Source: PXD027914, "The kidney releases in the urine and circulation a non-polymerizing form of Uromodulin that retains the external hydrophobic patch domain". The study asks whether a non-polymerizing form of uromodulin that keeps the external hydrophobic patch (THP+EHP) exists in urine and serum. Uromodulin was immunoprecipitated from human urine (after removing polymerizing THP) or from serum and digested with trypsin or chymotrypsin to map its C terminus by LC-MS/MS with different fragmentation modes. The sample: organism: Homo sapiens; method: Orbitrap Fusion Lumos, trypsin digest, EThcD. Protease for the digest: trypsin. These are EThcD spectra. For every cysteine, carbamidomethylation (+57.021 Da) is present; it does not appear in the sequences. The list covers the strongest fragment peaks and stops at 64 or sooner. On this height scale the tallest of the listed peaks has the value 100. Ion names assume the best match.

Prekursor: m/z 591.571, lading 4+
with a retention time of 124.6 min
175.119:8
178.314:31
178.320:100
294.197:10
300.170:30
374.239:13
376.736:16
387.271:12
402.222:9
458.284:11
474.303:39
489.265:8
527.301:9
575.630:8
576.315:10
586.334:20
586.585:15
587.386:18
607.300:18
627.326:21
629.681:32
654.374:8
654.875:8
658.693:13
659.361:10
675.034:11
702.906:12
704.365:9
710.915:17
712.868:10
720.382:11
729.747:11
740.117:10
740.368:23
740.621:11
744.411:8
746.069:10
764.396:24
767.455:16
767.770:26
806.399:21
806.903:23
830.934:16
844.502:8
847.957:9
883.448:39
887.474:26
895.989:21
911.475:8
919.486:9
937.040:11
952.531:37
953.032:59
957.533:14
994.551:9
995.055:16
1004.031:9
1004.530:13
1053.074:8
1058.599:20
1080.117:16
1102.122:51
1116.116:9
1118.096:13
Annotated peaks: 374.239 [y3] | 627.326 [y12(2+)] | 720.382 [y14(2+)] | 806.399 [y16(2+)] | 575.630 [y17(3+)] | 919.486 [y18(2+)] | 1118.096 [y22(2+)] | 911.475 [z18(2+)] | 1053.074 [z21(2+)] | 847.957 [c17(2+)] | 1004.031 [c21(2+)] | 830.934 [b17-NH3(2+)] | 806.903 [y16(2+)+i] | 1004.530 [c21(2+)+i]
Assignment: GANVLALLGDSVTTDHISPAGNIK
Probability: 0.90
Modifications: none; Molecular formula: C102H171N29O35; Monoisotopic mass: 2362.2492 Da; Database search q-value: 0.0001; Neutral mass: 2362.255 Da; Stretches of unproven order: G1-A2, V4-A6, G9-D10, S11-V12, T13-I17, S18-G21, N22-K24